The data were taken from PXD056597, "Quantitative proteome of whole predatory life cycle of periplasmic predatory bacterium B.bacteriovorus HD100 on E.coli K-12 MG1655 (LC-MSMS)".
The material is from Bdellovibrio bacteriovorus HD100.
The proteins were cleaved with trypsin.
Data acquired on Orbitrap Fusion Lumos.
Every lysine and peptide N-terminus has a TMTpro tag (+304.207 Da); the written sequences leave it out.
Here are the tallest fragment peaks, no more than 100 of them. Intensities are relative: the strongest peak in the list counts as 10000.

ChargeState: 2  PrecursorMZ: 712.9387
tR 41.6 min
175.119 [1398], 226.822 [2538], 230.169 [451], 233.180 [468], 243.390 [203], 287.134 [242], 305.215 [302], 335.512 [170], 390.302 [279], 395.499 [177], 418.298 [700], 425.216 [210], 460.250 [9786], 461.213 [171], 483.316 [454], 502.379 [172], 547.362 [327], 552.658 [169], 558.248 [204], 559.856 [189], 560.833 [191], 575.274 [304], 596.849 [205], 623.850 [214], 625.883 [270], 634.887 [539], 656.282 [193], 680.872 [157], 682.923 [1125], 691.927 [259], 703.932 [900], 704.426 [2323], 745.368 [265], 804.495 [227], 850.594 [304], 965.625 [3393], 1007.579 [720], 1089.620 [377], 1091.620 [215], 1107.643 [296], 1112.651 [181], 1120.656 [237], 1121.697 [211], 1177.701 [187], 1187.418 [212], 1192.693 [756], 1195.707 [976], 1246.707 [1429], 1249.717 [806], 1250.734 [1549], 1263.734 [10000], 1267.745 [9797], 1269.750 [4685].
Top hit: IKDGVER 0.98
Mods: only the fixed ones; Formula: C50[13C]14H111N13[15N]4O18; Error: -1.1 ppm; Protein match: RNA polymerase sigma factor SigA (rpoD, Q6MR57); Protein positions: 283-289; Measured neutral mass: 1423.863 Da
Ion assignments: 175.119 is y1, 287.134 is y2-NH3, 305.215 is intact tag, 390.302 is a1, 418.298 is b1, 460.250 is y4, 558.248 is y5-NH3, 575.274 is y5, 625.883 is b6²⁺, 703.932 is precursor-H2O²⁺, 704.426 is precursor-NH3²⁺, 850.594 is b2, 965.625 is b3, 1007.579 is y6